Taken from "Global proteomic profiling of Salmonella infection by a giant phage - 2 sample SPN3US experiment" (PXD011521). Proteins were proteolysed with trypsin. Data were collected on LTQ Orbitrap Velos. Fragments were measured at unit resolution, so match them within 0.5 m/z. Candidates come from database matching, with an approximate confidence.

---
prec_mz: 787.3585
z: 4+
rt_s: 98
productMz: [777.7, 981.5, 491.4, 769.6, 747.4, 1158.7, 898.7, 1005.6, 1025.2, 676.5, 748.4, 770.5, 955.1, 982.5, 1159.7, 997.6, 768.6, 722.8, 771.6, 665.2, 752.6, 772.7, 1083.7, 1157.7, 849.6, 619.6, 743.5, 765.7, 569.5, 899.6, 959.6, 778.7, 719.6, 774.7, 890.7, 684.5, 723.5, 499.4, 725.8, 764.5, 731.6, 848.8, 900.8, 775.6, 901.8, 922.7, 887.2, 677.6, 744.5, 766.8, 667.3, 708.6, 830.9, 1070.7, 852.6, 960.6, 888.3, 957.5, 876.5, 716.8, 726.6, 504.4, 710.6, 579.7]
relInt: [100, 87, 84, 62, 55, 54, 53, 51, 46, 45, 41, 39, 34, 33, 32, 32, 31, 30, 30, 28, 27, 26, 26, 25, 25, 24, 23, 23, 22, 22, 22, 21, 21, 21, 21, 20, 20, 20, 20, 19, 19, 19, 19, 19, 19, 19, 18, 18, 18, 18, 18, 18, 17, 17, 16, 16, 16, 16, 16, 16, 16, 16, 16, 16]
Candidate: LPM[+15.9949]NFQPYDSDADWVITGVPFDMATSGR
Conf.: 90%
Precursor error: -3.6 ppm
Intensity explained: 30%
Precursor neutral mass: 3145.405 Da
Marked peaks: y5 (491.4), y13(2+) (676.5), b6 (747.4), y16(2+) (876.5), b15(2+) (898.7), b16(2+) (955.1), y9 (981.5), y9+i (982.5), b17(2+) (1005.6), b18-H2O(2+) (1025.2), y20(2+) (1070.7), b19(2+) (1083.7)